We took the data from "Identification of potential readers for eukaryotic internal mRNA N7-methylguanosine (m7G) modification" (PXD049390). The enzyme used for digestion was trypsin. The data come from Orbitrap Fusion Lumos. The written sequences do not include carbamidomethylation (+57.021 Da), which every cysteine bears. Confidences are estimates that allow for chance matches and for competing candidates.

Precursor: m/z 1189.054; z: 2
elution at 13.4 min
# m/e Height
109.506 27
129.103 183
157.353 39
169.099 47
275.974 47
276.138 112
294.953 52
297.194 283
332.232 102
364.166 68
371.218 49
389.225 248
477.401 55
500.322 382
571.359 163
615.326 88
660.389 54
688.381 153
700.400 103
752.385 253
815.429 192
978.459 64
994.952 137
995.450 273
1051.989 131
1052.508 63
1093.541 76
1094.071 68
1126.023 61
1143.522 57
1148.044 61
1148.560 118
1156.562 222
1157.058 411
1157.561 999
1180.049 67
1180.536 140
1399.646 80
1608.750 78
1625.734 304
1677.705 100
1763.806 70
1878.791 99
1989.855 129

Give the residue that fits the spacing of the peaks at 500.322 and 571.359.
With a residue mass of 71.037, alanine (A) matches the gap of 71.037.

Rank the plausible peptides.
M(ox)KLPEHPEGGEPEDDEAPAKGK, probability 99%

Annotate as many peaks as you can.
ion	m/z
y3 +KGK	332.23
y5 +PA	500.32
y6 +A	571.36
y7 +E	700.40
y8 +D	815.43
y11 +PED	1156.56
y14 +GGE	1399.65
y16 +PE	1625.73
y19++ +PEH	994.95
b2 +M(ox)K	276.14
b3 +L	389.23
b5 +PE	615.33
b6 +H	752.39
b8 +PE	978.46
b15	1677.71
y1-H2O	129.10
b3-H2O	371.22
b6-CH4SO	688.38
b11-CH4SO	1157.56
precursor-CH4SO++	1157.06
precursor-H2O++	1180.05
precursor-NH3++	1180.54
internal AP	169.10
internal PAK	297.19
internal PEH	364.17
y19++ isotope	995.45

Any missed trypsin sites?
2 missed, following K2 and K20.

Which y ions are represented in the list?
y3, y5, y6, y7, y8, y11, y14, y16 and y19.